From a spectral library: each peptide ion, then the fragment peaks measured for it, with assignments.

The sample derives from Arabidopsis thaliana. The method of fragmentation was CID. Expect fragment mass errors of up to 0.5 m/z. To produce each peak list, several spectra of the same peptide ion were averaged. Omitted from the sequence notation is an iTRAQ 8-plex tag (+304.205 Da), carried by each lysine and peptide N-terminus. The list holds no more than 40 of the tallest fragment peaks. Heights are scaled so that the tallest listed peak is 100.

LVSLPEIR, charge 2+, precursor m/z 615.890
288.1 = 73 [y2+]
289.2 = 9
390.4 = 9 [a1+]
418.3 = 53 [b1+]
440.6 = 6
451.3 = 22
508.4 = 34
514.4 = 11 [y4+]
517.4 = 36 [b2+]
538.2 = 8
579.7 = 12
602.7 = 8
603.6 = 18
604.5 = 10
605.6 = 8
606.8 = 10 [parent-H2O++]
607.5 = 15
670.2 = 17
689.6 = 7 [a4+]
697.3 = 11 [y6-NH3+]
698.6 = 8
699.6 = 20 [b4-H2O+]
714.5 = 41 [y6+]
715.5 = 12 [y6+ isotope]
717.6 = 22 [b4+]
770.6 = 8
771.7 = 9
779.4 = 8
813.5 = 100 [y7+]
814.4 = 47 [y7+ isotope]
815.2 = 7
908.6 = 6
926.5 = 92
927.6 = 42
943.4 = 94 [b6+]
944.6 = 36 [b6+ isotope]
1010.6 = 8
1012.5 = 11
1084.7 = 8
1239.5 = 9
Estimated confidence: firm, 99%